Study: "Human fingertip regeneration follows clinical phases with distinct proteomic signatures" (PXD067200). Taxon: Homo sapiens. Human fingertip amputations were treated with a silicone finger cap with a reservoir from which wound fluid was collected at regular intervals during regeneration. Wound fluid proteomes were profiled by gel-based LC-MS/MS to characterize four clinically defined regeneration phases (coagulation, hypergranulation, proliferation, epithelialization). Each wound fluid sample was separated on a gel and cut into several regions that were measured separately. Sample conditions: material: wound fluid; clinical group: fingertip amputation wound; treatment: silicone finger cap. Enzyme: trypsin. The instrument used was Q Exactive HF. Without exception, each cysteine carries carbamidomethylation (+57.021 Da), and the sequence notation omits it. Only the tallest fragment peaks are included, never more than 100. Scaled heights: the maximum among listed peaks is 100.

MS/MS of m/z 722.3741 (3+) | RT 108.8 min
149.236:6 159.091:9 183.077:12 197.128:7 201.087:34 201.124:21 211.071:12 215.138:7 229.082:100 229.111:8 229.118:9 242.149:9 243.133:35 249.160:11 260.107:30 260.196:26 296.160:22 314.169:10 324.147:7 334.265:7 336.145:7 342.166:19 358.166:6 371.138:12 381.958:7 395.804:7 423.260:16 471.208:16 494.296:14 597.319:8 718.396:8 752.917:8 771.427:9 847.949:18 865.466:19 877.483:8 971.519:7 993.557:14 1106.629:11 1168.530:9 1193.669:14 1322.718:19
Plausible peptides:
* (ac)-ADLEMQIESLKEELAYLK [high]
PTMs: acetylation on the N-terminus | Chemical formula: C96H157N21O33S | Theoretical neutral mass: 2164.0973 Da | Intensity explained: 72% | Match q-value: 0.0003 | Order not shown by the fragments: A1-D2, M5-Q6, E12-L14, L17-K18
Marked peaks: 260.196: y2 +LK, 423.260: y3 +Y, 494.296: y4 +A, 865.466: y7 +EEL, 993.557: y8 +K, 1106.629: y9 +L, 1193.669: y10 +S, 1322.718: y11 +E, 718.396: y12 2+ +I, 847.949: y14 2+ +MQ, 229.082: b2 +(ac)-AD, 342.166: b3 +L, 471.208: b4 +E, 211.071: b2-H2O, 201.087: a2, 314.169: a3, 201.124: int(SL), 215.138: int(LE-CO), 229.118: int(DL), 242.149: int(QI), 243.133: int(LE), 260.107: int(MQ)